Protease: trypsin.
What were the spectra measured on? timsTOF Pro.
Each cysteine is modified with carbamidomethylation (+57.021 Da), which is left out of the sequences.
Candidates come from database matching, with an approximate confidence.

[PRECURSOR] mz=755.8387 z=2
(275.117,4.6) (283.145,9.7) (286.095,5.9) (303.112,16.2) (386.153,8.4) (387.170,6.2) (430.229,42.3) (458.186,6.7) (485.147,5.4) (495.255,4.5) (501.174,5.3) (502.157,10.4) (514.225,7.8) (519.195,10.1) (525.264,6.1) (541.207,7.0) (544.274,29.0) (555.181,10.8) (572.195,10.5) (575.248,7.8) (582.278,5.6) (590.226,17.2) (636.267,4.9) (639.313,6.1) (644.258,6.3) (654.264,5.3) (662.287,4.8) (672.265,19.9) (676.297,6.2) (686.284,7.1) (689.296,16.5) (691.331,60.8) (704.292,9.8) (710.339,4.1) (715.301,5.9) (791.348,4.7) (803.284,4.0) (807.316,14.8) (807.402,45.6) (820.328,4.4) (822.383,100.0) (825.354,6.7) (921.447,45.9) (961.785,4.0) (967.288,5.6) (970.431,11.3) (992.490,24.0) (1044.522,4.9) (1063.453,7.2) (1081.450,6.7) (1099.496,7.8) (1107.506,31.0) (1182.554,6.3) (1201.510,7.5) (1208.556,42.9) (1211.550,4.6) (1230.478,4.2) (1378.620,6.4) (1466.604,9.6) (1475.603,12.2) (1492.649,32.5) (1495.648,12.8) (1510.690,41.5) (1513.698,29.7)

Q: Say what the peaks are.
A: 430.23 is y4, 544.27 is y5, 691.33 is y6, 822.38 is y7, 921.45 is y8, 992.49 is y9, 1107.51 is y10, 1208.56 is y11, 303.11 is b3, 519.20 is b5, 590.23 is b6, 689.30 is b7, 820.33 is b8, 1081.45 is b10, 1378.62 is y13-H2O, 386.15 is b4-H2O, 501.17 is b5-H2O, 502.16 is b5-NH3, 672.27 is b7-NH3, 1063.45 is b10-H2O, 275.12 is a3

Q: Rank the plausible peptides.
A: NGMTDAVMFNPEGK - 0.99
Likely interfering peptide: YFTEYPAGSGQYK (2+, m/z 755.85): 495.26 is y4, 639.31 is y6, 704.29 is b5, 807.40 is y8, 1201.51 is b11